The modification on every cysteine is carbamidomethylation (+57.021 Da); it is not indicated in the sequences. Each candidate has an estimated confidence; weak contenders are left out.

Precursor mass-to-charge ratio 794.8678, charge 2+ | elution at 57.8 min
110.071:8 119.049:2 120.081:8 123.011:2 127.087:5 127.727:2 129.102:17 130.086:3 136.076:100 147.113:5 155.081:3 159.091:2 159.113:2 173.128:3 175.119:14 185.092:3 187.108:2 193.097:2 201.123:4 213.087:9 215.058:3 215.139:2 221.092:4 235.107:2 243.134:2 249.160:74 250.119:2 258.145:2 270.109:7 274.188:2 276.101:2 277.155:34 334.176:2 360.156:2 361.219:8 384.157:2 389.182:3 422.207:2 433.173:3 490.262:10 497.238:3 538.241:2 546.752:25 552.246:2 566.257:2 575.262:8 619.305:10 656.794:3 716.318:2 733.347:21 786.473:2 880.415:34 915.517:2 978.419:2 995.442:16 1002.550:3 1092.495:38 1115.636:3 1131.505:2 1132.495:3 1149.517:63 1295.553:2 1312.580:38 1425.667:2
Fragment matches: 175.12 -> y1 | 274.19 -> y2 | 361.22 -> y3 | 490.26 -> y4 | 619.31 -> y5 | 733.35 -> y6 | 880.42 -> y7 | 995.44 -> y8 | 1092.50 -> y9 | 546.75 -> y9++ | 1149.52 -> y10 | 575.26 -> y10++ | 1312.58 -> y11 | 656.79 -> y11++ | 1425.67 -> y12 | 277.16 -> b2 | 497.24 -> b4 | 716.32 -> y6-NH3 | 978.42 -> y8-NH3 | 538.24 -> y9-NH3++ | 1131.51 -> y10-H2O | 1132.50 -> y10-NH3 | 566.26 -> y10-H2O++ | 1295.55 -> y11-NH3 | 422.21 -> b3-H2O | 249.16 -> a2 | 127.09 -> internal GP-CO | 155.08 -> internal GP | 159.11 -> internal SV-CO | 185.09 -> internal PD-CO | 187.11 -> internal SV | 193.10 -> internal YG-CO | 213.09 -> internal PD | 221.09 -> internal YG | 270.11 -> internal GPD | 334.18 -> internal LYG | 360.16 -> internal PDF | 433.17 -> internal YGPD | 120.08 -> imm(F) | 136.08 -> imm(Y)
Best hit: YLYGPDFNEESVR
Certainty: 0.99
PTMs: none; Calculated mass: 1587.7205 Da; Mass error: +0.3 ppm; Matched intensity: 88%; Backbone bonds with an ion: 12 of 12; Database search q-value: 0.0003; Precursor neutral mass: 1587.721 Da

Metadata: Cleavage enzyme: trypsin. MS2 spectra: HCD, acquired on Orbitrap Exploris 480.